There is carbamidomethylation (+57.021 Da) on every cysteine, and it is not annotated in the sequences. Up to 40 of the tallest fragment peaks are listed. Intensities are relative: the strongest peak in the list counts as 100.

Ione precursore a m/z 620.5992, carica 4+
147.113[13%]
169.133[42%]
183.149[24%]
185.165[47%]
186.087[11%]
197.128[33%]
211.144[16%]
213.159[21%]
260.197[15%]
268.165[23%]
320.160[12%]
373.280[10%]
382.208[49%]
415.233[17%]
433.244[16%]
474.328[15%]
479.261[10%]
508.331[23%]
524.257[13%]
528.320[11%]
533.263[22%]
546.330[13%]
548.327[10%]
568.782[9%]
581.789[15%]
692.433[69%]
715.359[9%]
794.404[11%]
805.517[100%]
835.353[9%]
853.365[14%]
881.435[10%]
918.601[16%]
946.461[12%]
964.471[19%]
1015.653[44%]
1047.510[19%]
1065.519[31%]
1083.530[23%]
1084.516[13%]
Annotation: 147.11 y1 | 260.20 y2 | 373.28 y3 | 474.33 y4 | 692.43 y6 | 805.52 y7 | 918.60 y8 | 1015.65 y9 | 508.33 y9++ | 213.16 b2 | 794.40 b7 | 881.44 b8 | 1083.53 b10 | 964.47 b9-H2O | 1065.52 b10-H2O | 533.26 b10-H2O++ | 581.79 b11-H2O++ | 185.17 a2 | 169.13 internal PV-CO | 183.15 internal PL-CO | 186.09 internal AN | 197.13 internal PV | 211.14 internal PL | 268.17 internal PVA | 320.16 internal AFT | 382.21 internal PVAN | 433.24 internal LAFT | 479.26 internal PVANP
Sequence: VLSLHEDSTTPVANPLLAFTLIK
Assignment confidence: 99%
Mods: none; Molecular formula: C114H187N27O34; Calculated monoisotopic mass: 2478.3734 Da; Taxon: Homo sapiens; Order taken from the database: V1-L2, S3-D7, P11-N14, A18-F19

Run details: The sample comes from Homo sapiens. Protein digestion was performed with trypsin. Fragmentation: HCD.